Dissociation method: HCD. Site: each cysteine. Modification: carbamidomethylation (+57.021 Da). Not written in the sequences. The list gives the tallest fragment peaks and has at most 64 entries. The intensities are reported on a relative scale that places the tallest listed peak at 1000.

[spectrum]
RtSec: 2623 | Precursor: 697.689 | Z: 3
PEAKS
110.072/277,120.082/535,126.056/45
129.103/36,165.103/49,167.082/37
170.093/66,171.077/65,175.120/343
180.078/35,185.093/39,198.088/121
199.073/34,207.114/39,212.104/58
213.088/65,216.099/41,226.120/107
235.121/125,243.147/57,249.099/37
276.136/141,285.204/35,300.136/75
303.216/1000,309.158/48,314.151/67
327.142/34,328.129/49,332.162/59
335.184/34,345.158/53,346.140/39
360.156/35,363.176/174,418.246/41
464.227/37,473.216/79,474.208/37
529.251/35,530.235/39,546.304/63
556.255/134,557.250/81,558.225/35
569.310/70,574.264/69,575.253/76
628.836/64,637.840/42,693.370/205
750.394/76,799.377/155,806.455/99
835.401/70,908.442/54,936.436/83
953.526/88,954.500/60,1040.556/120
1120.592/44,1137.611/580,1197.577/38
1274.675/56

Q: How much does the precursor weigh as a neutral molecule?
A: Computed: 2090.045 Da. Method: (m/z − 1.00728) × 3.

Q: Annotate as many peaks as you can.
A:
175.120	y(1)+
303.216	y(2)+
418.246	y(3)+
546.304	y(4)+
693.370	y(5)+
806.455	y(6)+
953.526	y(7)+
1040.556	y(8)+
1137.611	y(9)+
569.310	y(9)++
1274.675	y(10)+
637.840	y(10)++
750.394	y(12)++
216.099	b(2)+
285.204	y(2)-H2O+
1120.592	y(9)-NH3+
628.836	y(10)-H2O++
198.088	b(2)-H2O+
199.073	b(2)-NH3+
345.158	b(3)-H2O+
346.140	b(3)-NH3+
473.216	b(4)-H2O+
574.264	b(5)-H2O+
575.253	b(5)-NH3+
799.377	b(7)-H2O+
936.436	b(8)-H2O+
167.082	PS-H2O internal
185.093	PS internal
226.120	PQ internal
235.121	HP internal
276.136	FQ internal
314.151	PSF-H2O internal
332.162	PSF internal
464.227	TPQH internal
110.072	H immonium
120.082	F immonium

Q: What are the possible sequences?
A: QSFQTPQHPSFLFQDKR (99%)

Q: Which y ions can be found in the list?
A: y1, y2, y3, y4, y5, y6, y7, y8, y9, y10 and y12.